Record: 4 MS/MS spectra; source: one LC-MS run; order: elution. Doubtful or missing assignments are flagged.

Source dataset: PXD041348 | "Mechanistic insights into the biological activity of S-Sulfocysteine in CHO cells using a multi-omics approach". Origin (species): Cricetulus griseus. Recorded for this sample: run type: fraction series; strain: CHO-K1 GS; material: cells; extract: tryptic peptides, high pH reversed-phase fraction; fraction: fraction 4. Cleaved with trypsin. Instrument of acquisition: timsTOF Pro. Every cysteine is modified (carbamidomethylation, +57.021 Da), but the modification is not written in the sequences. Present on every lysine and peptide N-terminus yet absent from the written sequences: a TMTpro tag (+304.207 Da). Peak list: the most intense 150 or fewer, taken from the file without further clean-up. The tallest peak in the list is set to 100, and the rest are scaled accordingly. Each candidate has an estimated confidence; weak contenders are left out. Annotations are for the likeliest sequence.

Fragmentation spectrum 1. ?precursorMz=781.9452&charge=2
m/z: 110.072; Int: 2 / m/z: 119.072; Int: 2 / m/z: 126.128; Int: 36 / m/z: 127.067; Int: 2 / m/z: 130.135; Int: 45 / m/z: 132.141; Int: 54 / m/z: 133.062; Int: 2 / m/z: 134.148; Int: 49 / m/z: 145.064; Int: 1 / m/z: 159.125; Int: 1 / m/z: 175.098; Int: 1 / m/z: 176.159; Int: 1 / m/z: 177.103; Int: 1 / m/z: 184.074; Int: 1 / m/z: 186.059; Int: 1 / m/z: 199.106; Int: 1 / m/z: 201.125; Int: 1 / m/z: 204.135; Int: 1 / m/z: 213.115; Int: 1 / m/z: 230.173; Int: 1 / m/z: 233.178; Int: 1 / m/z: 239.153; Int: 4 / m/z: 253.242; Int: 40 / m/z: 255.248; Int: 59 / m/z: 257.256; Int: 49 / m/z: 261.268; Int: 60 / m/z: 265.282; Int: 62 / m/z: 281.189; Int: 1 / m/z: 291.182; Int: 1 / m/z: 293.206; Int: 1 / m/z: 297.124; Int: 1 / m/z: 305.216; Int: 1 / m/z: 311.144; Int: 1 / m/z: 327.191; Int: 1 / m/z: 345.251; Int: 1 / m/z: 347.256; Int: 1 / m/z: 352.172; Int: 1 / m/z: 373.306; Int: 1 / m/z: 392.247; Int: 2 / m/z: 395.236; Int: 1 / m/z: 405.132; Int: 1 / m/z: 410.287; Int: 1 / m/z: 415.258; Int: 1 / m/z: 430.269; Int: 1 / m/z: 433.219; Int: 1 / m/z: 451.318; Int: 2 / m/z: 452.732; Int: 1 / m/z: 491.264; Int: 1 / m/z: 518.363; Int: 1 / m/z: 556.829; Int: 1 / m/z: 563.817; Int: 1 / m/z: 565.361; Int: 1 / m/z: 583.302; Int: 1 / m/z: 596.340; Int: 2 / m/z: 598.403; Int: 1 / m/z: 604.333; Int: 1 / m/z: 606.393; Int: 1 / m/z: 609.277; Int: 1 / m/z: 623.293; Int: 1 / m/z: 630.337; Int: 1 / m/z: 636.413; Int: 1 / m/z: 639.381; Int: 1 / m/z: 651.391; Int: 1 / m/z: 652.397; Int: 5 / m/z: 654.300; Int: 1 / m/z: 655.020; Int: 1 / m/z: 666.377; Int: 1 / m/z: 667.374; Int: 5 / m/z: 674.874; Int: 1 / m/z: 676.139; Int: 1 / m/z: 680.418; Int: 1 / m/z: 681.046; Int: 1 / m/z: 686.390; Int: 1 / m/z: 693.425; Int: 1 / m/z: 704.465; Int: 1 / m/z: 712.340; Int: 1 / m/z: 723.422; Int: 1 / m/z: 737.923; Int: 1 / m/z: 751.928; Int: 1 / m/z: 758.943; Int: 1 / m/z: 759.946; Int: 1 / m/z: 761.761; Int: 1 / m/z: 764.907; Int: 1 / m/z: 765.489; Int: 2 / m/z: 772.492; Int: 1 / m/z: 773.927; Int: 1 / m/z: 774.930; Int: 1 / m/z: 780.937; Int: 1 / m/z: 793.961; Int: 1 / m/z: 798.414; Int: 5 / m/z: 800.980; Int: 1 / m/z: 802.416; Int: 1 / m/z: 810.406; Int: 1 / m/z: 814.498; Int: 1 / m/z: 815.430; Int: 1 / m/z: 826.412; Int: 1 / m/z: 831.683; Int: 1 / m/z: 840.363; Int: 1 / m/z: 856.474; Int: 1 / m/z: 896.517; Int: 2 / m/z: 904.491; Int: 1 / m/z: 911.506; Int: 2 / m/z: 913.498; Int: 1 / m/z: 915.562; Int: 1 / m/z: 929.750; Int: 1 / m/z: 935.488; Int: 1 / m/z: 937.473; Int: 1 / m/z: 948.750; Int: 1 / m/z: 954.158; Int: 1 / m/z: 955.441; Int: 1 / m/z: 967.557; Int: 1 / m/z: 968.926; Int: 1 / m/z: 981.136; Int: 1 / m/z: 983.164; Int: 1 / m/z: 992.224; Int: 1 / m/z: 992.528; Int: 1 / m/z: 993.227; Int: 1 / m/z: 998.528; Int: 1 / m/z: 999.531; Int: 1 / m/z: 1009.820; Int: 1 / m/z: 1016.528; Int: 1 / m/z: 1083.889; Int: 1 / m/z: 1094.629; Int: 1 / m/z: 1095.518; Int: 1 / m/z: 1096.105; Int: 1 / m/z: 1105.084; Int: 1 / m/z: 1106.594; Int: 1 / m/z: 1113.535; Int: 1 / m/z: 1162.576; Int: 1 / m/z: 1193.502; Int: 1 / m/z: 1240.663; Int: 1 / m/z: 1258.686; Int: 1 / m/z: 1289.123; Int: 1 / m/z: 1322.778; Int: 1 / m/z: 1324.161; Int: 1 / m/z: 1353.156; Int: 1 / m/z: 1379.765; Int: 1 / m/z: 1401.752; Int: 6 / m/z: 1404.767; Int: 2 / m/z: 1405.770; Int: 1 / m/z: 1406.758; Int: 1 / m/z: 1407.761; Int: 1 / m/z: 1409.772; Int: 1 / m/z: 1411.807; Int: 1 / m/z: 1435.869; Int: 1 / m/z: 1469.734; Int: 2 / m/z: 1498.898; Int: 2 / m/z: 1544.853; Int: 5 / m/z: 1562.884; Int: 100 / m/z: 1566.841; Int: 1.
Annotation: y1 451.318 | y2 565.361 | y3 652.397 | y4 765.489 | y5 896.517 | y6 967.557 | b1 392.247 | b3 596.340 | b4 667.374 | b5 798.414 | b6 911.506 | b7 998.528 | a4 639.381 | precursor 1562.884 | intact tag 305.216 | reporter ion 126.128 | reporter ion 130.135 | reporter ion 132.141 | reporter ion 134.148 | b7 isotope 999.531
Putative peptide: SGFAMLSNK
Confidence: 90%
Modified residues: only the fixed ones
Calculated monoisotopic mass: 1561.8783 Da
Share of listed intensity explained: 46%
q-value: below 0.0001

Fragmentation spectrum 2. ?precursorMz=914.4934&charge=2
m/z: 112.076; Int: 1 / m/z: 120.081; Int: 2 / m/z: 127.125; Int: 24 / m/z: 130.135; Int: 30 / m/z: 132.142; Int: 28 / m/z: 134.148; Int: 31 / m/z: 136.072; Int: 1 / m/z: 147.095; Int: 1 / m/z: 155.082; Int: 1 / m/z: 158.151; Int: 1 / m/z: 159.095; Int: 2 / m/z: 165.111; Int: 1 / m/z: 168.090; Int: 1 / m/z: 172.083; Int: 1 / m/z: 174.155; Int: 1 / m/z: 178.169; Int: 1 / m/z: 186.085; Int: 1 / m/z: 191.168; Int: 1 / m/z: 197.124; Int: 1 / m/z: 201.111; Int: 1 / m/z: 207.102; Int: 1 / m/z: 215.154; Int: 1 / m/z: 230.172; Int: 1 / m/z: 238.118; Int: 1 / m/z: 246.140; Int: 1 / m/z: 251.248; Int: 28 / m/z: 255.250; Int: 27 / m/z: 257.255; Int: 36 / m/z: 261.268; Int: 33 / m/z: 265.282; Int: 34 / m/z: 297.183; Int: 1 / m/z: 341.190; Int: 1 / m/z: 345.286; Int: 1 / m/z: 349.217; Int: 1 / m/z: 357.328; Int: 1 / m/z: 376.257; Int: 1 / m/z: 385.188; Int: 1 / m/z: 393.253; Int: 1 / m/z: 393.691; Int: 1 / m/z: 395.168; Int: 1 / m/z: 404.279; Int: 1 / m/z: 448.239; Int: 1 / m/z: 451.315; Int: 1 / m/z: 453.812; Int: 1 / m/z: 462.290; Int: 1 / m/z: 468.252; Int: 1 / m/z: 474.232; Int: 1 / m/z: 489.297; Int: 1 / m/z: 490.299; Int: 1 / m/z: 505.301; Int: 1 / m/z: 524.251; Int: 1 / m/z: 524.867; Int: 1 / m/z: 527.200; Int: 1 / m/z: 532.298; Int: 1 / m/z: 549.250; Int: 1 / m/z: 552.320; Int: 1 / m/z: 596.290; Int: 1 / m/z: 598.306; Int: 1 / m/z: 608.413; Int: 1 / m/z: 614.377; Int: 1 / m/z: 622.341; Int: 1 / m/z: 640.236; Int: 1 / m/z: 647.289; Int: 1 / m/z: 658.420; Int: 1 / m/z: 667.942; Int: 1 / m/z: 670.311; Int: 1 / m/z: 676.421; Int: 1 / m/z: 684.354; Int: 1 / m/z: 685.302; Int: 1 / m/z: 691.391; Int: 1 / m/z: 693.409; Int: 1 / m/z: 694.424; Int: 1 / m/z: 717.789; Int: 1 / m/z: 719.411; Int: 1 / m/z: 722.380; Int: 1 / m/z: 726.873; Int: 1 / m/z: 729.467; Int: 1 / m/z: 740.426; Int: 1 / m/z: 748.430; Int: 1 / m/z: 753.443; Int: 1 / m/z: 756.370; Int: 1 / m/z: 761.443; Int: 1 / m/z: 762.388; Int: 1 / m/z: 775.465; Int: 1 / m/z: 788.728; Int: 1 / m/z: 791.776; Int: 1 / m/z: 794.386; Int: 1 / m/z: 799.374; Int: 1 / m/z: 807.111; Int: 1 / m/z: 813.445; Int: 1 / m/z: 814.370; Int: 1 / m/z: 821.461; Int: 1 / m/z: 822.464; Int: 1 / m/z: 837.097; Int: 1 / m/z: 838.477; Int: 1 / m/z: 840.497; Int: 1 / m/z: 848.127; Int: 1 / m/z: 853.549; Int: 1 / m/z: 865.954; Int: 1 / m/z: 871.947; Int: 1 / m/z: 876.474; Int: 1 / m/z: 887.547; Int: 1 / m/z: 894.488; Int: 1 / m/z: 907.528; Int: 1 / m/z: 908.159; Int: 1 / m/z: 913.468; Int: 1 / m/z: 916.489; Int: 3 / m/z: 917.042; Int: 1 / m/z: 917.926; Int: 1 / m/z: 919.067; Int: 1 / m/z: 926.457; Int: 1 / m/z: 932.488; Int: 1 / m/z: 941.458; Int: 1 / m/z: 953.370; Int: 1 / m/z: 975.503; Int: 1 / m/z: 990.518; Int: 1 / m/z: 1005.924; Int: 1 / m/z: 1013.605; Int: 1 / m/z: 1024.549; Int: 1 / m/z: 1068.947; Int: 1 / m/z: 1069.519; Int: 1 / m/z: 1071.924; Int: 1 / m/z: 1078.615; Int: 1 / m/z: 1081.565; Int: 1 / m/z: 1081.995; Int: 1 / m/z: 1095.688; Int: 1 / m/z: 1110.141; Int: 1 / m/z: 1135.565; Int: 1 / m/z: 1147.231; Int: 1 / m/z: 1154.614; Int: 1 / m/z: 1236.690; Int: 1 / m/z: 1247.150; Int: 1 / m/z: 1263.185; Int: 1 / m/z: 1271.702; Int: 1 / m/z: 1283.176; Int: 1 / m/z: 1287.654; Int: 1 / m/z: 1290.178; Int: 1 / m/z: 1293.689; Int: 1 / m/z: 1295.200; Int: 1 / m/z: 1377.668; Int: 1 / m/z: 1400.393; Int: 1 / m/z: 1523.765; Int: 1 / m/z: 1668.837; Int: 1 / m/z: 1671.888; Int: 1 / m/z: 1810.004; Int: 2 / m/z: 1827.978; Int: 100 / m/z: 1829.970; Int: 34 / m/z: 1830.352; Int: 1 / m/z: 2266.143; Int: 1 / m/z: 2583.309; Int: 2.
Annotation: y1 451.315 | y3 694.424 | y5 838.477 | y6 1024.549 | y7 1081.565 | y11++ 726.873 | b1 376.257 | b3 490.299 | b7 990.518 | b11 1377.668 | y5-NH3 821.461 | y8-NH3 1135.565 | precursor 1827.978 | reporter ion 127.125 | reporter ion 130.135 | reporter ion 132.142 | reporter ion 134.148 | y5-NH3 isotope 822.464
Putative peptide: AGGWAGWGSWGK
Confidence: 90%
Modified residues: only the fixed ones
Calculated monoisotopic mass: 1826.9713 Da
Share of listed intensity explained: 46%
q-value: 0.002

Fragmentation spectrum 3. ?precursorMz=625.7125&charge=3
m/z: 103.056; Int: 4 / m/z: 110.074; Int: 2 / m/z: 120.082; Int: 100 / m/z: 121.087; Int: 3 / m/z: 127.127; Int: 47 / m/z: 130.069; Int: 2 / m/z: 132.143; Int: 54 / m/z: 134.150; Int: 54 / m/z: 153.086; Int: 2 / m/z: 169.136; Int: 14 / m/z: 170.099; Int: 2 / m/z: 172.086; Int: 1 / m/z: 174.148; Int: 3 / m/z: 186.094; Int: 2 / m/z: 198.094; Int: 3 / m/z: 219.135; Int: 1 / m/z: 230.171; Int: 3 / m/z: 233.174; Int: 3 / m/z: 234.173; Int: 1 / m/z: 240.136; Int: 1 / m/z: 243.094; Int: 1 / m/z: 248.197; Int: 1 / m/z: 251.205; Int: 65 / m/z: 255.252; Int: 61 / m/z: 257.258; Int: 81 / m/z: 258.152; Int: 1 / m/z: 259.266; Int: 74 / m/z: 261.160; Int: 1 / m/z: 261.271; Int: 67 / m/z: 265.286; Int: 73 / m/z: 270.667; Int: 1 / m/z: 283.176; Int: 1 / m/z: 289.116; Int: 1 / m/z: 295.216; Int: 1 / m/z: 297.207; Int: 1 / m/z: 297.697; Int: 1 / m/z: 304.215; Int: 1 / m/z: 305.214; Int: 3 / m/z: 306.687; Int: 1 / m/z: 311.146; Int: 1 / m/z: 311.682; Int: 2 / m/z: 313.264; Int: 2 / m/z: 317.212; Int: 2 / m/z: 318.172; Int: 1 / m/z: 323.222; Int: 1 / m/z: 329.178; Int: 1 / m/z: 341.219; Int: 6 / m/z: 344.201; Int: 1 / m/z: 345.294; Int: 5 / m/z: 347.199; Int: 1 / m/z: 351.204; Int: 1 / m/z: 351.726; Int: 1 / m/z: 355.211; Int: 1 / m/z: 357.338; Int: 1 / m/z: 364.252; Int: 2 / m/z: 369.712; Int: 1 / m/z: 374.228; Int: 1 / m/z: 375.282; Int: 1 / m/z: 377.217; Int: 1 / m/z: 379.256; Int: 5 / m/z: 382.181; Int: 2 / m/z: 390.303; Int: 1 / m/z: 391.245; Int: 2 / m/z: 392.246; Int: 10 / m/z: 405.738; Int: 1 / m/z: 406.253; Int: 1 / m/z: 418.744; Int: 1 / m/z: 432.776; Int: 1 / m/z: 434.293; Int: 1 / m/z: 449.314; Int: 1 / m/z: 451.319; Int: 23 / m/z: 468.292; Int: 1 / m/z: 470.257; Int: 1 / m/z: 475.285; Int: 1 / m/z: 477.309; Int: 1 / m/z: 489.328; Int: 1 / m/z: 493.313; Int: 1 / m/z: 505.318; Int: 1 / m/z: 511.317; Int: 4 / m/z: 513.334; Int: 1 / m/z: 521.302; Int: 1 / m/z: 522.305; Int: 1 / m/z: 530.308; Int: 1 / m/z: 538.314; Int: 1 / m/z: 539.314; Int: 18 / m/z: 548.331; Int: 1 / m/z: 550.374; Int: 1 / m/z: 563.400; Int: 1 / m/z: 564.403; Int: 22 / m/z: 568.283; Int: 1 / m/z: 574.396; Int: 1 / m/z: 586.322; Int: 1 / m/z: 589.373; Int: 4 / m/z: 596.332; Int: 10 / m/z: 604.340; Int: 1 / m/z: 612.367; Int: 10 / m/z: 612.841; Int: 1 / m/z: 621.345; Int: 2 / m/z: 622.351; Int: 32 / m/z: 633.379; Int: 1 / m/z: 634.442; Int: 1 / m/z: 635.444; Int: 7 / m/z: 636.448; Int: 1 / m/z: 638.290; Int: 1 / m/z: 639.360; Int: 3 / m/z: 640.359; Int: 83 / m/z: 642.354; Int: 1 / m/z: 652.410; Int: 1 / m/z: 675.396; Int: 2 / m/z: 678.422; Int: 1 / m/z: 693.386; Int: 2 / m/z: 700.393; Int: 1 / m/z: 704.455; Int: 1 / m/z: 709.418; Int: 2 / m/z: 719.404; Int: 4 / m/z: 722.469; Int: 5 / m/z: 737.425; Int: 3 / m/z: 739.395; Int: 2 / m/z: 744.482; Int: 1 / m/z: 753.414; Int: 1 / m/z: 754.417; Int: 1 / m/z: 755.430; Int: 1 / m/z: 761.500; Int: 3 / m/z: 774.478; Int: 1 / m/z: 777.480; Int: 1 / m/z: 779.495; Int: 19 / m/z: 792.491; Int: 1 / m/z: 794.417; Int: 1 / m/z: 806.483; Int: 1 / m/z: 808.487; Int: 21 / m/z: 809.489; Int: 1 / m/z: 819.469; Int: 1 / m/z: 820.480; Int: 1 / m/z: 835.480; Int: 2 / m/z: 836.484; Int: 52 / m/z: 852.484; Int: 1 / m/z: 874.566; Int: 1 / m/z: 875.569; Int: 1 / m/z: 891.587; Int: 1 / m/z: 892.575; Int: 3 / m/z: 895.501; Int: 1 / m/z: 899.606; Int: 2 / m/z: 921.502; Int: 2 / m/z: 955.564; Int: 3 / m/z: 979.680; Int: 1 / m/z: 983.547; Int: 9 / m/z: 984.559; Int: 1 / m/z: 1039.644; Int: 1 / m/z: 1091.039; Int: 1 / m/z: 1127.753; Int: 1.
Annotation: y1 451.319 | y2 564.403 | y3 635.444 | y4 722.469 | y5 779.495 | y6 892.575 | y7 1039.644 | b1 392.246 | b2 539.314 | b3 640.359 | b4 737.425 | b5 836.484 | b6 983.547 | y1-NH3 434.293 | y4-H2O 704.455 | y6-H2O 874.566 | b2-H2O 521.302 | b3-H2O 622.351 | b4-H2O 719.404 | a1 364.252 | a2 511.317 | a3 612.367 | a4 709.418 | a5 808.487 | internal FL 261.160 | imm F 120.082 | intact tag 305.214 | reporter ion 127.127 | reporter ion 132.143 | reporter ion 134.150 | imm F isotope 121.087 | b2-H2O isotope 522.305 | y3 isotope 636.448 | a5 isotope 809.489 | y6-H2O isotope 875.569 | b6 isotope 984.559
Putative peptide: SFTPVFLGSALK
Confidence: 99%
Modified residues: only the fixed ones
Calculated monoisotopic mass: 1874.1163 Da
Share of listed intensity explained: 51%
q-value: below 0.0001

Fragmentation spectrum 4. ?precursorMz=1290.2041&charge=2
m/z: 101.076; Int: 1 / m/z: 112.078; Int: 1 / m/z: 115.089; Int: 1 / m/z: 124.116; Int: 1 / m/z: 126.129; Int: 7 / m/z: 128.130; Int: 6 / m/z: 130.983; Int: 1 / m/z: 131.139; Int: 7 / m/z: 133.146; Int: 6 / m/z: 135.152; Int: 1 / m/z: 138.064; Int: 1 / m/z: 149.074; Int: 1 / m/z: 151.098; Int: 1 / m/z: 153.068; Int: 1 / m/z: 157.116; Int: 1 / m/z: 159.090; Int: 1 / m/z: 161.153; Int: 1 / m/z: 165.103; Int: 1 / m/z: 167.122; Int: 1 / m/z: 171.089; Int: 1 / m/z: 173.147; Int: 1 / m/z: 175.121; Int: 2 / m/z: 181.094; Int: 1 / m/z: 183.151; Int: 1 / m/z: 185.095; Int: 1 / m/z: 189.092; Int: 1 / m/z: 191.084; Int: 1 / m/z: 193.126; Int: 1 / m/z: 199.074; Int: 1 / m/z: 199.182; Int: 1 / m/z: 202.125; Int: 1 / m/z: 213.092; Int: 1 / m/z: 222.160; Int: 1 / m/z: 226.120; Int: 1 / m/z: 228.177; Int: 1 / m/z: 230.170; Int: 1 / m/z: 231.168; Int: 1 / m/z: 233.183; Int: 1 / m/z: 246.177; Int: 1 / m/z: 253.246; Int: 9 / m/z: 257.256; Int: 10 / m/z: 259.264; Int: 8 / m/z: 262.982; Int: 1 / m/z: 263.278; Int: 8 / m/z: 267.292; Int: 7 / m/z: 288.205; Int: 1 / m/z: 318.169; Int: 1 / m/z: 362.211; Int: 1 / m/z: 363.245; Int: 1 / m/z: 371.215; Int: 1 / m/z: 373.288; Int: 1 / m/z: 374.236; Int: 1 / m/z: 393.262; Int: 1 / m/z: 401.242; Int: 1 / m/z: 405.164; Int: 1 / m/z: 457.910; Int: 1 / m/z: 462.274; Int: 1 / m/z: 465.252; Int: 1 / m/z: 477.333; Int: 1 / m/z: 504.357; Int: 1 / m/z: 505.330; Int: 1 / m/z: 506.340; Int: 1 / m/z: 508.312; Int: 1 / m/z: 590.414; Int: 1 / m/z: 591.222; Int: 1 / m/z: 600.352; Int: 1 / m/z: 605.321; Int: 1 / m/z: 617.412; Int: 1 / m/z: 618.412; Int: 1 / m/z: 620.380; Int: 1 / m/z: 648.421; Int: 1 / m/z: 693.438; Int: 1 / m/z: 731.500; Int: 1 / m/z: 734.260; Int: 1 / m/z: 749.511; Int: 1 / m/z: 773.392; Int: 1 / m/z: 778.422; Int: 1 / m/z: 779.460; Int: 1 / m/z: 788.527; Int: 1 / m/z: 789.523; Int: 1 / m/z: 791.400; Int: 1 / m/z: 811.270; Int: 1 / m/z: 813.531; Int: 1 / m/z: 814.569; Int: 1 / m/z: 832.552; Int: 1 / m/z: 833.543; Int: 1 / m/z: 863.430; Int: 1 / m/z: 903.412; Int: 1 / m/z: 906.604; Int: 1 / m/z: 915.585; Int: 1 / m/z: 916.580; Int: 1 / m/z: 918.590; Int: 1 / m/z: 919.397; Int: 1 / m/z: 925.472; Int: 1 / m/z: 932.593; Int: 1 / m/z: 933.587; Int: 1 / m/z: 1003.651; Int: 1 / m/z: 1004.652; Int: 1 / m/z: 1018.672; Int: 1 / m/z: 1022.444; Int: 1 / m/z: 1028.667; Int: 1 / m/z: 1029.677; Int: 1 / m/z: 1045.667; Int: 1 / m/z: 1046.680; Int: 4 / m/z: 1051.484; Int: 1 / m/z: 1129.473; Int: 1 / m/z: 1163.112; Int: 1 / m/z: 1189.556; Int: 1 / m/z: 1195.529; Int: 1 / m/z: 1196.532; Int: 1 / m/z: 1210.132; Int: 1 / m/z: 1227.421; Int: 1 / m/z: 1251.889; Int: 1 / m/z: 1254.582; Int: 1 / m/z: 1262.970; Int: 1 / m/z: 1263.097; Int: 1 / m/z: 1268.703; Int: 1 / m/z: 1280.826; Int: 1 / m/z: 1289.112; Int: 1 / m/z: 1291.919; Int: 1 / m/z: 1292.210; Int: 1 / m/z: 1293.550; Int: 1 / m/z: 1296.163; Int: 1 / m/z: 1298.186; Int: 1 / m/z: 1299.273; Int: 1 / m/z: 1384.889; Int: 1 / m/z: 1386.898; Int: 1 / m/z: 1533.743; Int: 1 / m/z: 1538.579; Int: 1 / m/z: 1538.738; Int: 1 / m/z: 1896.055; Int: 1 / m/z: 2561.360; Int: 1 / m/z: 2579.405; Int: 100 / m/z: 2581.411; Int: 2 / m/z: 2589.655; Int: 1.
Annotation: y1 175.121 | y2 288.205 | y5 605.321 | y6 791.400 | y8 1051.484 | y10 1195.529 | y13 1533.743 | b2 505.330 | b3 618.412 | b4 731.500 | b5 832.552 | b6 933.587 | b7 1046.680 | b10 1384.889 | y6-H2O 773.392 | y7-NH3 903.412 | b6-H2O 915.585 | b7-H2O 1028.667 | a2 477.333 | a3 590.414 | precursor 2579.405 | imm W 159.090 | reporter ion 126.129 | reporter ion 128.130 | reporter ion 131.139 | reporter ion 133.146 | reporter ion 135.152 | b7-H2O isotope 1029.677 | y10 isotope 1196.532
Putative peptide: SLLLTTIPQIGSMEWSETLR
Confidence: 60%